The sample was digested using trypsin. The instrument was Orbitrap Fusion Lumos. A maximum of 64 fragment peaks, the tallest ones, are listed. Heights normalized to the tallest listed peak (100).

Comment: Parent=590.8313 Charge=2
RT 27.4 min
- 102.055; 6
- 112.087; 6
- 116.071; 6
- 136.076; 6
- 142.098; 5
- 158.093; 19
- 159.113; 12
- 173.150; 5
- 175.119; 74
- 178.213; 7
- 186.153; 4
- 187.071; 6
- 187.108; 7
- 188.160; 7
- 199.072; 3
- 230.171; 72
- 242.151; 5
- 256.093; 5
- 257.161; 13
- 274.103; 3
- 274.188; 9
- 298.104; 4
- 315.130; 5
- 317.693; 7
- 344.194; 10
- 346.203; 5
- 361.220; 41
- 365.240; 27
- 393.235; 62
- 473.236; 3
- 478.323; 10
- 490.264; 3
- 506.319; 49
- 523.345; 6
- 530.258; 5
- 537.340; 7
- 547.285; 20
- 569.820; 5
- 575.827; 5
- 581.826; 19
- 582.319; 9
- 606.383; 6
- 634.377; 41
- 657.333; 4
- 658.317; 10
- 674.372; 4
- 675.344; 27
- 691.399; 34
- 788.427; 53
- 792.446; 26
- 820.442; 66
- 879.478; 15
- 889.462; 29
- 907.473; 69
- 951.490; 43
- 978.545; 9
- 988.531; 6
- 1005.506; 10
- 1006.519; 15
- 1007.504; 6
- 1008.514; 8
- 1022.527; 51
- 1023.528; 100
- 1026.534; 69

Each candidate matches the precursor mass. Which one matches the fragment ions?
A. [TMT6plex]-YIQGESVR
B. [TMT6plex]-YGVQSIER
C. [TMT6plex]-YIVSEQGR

The answer is [TMT6plex]-YIQGESVR, option A.

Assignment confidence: firm, 99%
Assigned peaks: Imm-E 102.055, Imm-R-17 112.087, Imm-Y 136.076, y_1-17 158.093, SV-28 internal 159.113, y_1 175.119, GE internal 187.071, SV internal 187.108, cleaved tag 230.171, IQ internal 242.151, GES-18 internal 256.093, y_2-17 257.161, GES internal 274.103, y_2 274.188, QGE internal 315.130, y_3-17 344.194, y_3 361.220, a_1 365.240, b_1 393.235, y_4-17 473.236, a_2 478.323, y_4 490.264, b_2 506.319, y_5-17 530.258, y_5 547.285, prec-18^2 581.826, prec-17^2 582.319, a_3 606.383, b_3 634.377, y_6-18 657.333, y_6-17 658.317, b_4-17 674.372, y_6 675.344, b_4 691.399, y_7 788.427, a_5 792.446, b_5 820.442, a_6 879.478, b_6-18 889.462, b_6 907.473, b_7-18 988.531